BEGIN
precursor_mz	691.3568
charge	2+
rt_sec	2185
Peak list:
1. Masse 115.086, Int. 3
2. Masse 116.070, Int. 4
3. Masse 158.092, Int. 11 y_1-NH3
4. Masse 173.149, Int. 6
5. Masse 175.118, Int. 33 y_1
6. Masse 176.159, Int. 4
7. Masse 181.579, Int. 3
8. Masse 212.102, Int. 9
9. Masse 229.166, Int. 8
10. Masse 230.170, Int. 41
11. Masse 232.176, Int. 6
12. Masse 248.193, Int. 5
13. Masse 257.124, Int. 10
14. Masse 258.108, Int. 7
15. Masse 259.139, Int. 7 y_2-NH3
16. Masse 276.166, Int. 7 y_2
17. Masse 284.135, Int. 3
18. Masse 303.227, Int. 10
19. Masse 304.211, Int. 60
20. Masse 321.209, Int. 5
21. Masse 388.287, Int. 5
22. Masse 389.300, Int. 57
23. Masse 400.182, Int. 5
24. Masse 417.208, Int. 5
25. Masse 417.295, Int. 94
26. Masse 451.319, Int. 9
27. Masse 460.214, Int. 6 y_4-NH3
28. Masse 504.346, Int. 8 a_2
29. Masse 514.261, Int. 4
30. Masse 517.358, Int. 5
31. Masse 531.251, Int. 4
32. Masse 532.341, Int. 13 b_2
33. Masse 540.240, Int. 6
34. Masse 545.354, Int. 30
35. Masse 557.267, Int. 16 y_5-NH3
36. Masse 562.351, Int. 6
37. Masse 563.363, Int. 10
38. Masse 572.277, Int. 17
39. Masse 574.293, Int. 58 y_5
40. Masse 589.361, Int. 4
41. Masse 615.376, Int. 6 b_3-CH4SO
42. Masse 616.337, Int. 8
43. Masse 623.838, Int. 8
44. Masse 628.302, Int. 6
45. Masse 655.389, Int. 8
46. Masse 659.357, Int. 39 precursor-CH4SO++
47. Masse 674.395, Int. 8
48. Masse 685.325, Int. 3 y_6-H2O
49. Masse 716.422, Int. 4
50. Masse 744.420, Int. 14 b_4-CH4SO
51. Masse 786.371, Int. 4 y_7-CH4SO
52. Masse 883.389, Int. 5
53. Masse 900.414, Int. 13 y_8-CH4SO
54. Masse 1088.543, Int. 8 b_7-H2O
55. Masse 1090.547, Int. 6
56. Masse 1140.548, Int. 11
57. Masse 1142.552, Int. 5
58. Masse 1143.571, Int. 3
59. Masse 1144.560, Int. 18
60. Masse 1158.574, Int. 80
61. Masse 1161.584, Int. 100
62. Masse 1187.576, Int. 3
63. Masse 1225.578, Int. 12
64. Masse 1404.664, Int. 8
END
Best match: [TMTpro]-LNM[Oxidation]EPNSTR (confidence 0.98)
Modifications: a TMTpro tag on the N-terminus and oxidation on M3
Calculated mass: 1380.6992 Da
Precursor mass error: -0.1 ppm
Explained intensity: 25%
Backbone bonds with an ion: 4 of 8
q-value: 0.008
From protein: Tumor-associated glycoprotein E4 (Pvr, Q60977)
Order not fixed by the main ion series: L1-N2, M3-E4, P5-S7

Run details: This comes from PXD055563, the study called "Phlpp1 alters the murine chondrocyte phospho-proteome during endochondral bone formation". Sample source (organism): Mus musculus. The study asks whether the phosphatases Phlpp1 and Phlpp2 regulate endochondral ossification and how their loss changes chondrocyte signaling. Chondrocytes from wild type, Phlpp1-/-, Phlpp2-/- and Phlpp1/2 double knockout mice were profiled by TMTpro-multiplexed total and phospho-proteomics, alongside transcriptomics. Conditions of this sample: material: chondrocytes; extract: total protein (unenriched); fraction: 10. Proteolysis: trypsin. Measured on Orbitrap Fusion Lumos.